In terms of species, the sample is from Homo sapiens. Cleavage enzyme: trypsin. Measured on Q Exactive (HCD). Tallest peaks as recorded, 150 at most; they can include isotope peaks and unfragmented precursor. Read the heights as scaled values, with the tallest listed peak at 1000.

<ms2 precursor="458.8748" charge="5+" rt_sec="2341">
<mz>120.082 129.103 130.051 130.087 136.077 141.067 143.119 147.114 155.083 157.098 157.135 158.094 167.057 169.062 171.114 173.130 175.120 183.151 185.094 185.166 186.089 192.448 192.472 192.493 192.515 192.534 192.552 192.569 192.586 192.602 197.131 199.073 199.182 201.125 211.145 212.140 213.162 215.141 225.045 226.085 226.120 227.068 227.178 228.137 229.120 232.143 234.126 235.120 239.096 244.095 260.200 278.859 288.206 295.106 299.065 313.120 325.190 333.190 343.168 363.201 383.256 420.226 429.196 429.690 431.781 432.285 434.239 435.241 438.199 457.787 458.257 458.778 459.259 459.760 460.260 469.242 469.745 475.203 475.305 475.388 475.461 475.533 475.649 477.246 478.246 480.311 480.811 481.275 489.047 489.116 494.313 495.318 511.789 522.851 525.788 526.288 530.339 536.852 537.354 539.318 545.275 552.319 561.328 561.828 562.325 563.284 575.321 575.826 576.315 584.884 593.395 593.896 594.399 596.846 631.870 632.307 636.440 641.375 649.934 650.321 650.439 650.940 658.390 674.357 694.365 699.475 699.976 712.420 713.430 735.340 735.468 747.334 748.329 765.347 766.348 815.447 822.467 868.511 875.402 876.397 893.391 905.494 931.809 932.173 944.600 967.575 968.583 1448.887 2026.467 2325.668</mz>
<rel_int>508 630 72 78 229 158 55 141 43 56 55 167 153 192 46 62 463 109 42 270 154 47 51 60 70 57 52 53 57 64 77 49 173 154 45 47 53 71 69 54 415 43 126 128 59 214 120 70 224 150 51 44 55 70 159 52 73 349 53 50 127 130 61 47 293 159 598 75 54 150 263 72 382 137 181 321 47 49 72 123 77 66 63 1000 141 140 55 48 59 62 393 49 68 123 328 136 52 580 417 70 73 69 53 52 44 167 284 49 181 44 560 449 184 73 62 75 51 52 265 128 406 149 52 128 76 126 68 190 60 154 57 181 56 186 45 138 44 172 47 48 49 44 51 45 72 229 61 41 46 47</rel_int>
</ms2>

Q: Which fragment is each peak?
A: b2^2 at 129.103; y1-17 at 158.094; y1 at 175.120; y2 at 232.143; y3 at 333.190; b7^2 at 383.256; b8^2 at 431.781; b8^2 M+1 at 432.285; y4 at 434.239; y4 M+1 at 435.241; y8-18^2 at 438.199; b9^2 at 480.311; b9^2 M+1 at 480.811; b10^2 at 536.852; b10^2 M+1 at 537.354; y5-18 at 545.275; y5 at 563.284; internal PPVSPP at 575.321; b11-17^2 at 584.884; b11^2 at 593.395; b11^2 M+1 at 593.896; b11^2 M+2 at 594.399; y6-18 at 632.307; b12^2 at 649.934; y6 at 650.321; b12^2 M+1 at 650.439; b12^2 M+2 at 650.940; b13^2 at 699.475; b13^2 M+1 at 699.976; y7-18 at 747.334; y7 at 765.347; y7 M+1 at 766.348; y8-18 at 875.402; y8 at 893.391

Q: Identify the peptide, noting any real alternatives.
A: KKKPPVSPPLLLVQDSETTGR
Confidence in the match: 99%